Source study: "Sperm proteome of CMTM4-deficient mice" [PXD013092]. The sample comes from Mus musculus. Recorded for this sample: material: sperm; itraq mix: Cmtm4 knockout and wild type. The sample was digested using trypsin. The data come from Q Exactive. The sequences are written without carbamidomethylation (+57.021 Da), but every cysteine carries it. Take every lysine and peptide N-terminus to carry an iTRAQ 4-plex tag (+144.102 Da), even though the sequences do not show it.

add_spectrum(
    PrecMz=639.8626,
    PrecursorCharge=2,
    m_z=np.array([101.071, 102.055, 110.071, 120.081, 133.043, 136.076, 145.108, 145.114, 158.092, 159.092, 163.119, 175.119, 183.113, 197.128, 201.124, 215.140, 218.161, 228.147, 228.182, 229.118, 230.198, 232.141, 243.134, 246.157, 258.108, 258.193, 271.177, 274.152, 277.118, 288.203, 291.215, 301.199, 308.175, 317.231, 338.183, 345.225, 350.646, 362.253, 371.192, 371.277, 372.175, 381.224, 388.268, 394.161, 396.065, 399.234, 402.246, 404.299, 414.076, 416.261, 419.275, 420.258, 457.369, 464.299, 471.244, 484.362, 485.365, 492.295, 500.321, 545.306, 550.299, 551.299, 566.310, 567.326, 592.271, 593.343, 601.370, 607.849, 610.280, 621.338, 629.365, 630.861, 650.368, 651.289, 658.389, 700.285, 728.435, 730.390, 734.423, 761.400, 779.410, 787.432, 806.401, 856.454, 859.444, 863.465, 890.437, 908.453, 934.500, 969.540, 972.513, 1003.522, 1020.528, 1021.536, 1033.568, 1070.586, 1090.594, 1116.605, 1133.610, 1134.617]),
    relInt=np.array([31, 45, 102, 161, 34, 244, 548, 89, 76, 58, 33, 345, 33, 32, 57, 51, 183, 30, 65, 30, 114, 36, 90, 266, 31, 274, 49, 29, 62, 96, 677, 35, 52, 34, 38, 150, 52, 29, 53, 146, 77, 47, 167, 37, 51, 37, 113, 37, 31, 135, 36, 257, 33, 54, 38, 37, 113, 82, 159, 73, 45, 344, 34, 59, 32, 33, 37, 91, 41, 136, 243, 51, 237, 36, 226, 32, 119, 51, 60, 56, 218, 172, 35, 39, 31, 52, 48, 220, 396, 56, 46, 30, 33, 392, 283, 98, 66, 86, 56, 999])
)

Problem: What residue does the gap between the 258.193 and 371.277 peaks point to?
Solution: The peaks are 113.084 apart, matching leucine or isoleucine (L/I) with residue mass 113.084.

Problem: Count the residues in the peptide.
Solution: 8 amino acid residues.

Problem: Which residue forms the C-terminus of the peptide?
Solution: K, that is, lysine.

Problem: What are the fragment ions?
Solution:
* 291.22 = y1
* 420.26 = y2
* 551.30 = y3
* 650.37 = y4
* 779.41 = y5
* 908.45 = y6
* 1021.54 = y7
* 258.19 = b1
* 371.28 = b2
* 500.32 = b3
* 629.37 = b4
* 728.44 = b5
* 402.25 = y2-H2O
* 761.40 = y5-H2O
* 890.44 = y6-H2O
* 1003.52 = y7-H2O
* 230.20 = a1
* 601.37 = a4
* 630.86 = prec-H2O++
* 372.18 = internal-LEE
* 471.24 = internal-LEEV
* 102.06 = immonium E
* 145.11 = cleaved tag

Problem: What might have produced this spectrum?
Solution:
1. ILEEVMEK [99%]

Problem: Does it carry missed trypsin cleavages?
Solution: None were missed.